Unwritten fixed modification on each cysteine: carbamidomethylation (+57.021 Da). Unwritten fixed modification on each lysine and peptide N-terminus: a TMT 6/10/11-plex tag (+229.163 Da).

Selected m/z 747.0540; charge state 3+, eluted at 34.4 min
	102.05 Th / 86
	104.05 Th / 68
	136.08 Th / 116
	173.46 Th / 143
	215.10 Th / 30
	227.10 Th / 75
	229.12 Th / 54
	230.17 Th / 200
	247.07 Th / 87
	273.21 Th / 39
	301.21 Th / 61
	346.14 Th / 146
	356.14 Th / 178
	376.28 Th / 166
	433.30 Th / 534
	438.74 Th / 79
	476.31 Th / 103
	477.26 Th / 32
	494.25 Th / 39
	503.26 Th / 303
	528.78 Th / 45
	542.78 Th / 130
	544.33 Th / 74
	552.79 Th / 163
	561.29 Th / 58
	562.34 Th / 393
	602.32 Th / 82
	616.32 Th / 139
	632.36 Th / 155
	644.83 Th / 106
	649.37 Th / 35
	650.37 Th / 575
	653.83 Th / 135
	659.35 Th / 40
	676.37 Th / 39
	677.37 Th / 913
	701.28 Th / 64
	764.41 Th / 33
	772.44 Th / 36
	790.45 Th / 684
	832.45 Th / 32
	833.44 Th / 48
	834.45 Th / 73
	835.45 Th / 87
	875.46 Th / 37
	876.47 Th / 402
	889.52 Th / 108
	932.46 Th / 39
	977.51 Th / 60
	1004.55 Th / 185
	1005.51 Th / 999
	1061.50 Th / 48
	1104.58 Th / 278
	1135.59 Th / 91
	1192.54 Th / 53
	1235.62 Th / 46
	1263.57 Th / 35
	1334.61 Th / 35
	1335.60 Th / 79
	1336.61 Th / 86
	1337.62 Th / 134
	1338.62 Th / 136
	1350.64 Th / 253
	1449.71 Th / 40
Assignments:
m/z 376.28: y1+ +K
m/z 433.30: y2+ +G
m/z 562.34: y3+ +E
m/z 677.37: y4+ +D
m/z 790.45: y5+ +I
m/z 889.52: y6+ +V
m/z 1004.55: y7+ +D
m/z 1135.59: y8+ +M
m/z 476.31: b2+ +FV
m/z 650.37: b4+ +SS
m/z 876.47: b6+ +PE
m/z 1005.51: b7+ +E
m/z 1104.58: b8+ +V
m/z 1235.62: b9+ +M
m/z 1350.64: b10+ +D
m/z 1449.71: b11+ +V
m/z 544.33: y3-H2O+
m/z 659.35: y4-H2O+
m/z 772.44: y5-H2O+
m/z 632.36: b4-H2O+
m/z 977.51: a7+
m/z 215.10: DV internal
m/z 227.10: PE internal
m/z 229.12: EV internal
m/z 247.07: MD internal
m/z 346.14: VMD internal
m/z 356.14: PEE internal
m/z 701.28: PEEVMD internal
m/z 102.05: E immonium
m/z 104.05: M immonium
m/z 230.17: whole tag
Sequence: FVSSPEEVMDVIDEGK (very strong)
Modified residues: only the fixed ones; Formula: C93[13C]8H161N19[15N]2O33S; Bond coverage: 12 of 15; From protein: Kinesin heavy chain isoform 5C (KIF5C, O60282); Protein's organism: Homo sapiens; Precursor neutral mass: 2238.140 Da; Stretches of unproven order: F1-V2, P5-E6

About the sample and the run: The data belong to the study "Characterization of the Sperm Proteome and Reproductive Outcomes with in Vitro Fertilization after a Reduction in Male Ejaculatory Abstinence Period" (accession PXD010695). The sample derives from Homo sapiens. Recorded for this sample: material: sperm from semen; clinical group: normal. Proteolytic enzyme: trypsin. The instrument was Orbitrap Fusion, and the fragmentation method was HCD.